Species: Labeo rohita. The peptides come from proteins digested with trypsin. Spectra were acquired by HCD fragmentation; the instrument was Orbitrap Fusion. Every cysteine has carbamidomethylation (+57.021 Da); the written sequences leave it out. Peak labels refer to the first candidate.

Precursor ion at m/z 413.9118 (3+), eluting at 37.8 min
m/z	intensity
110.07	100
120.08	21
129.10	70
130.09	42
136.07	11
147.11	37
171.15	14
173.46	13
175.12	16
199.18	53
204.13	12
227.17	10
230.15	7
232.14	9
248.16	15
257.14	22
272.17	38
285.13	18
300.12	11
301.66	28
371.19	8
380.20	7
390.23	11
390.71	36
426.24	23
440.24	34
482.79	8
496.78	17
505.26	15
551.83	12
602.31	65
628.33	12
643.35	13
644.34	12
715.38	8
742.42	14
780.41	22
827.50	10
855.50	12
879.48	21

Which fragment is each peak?
147.11 y1, 248.16 y2, 551.83 y9++, 285.13 b2, 780.41 b6, 390.71 b6++, 879.48 b7, 440.24 b7++, 496.78 b8++, 129.10 y1-H2O, 130.09 y1-NH3, 230.15 y2-H2O, 257.14 a2, 110.07 immonium H, 120.08 immonium F

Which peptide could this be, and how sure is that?
HFLRPEVLTK
Est. probability: 0.99
Could also be: n/a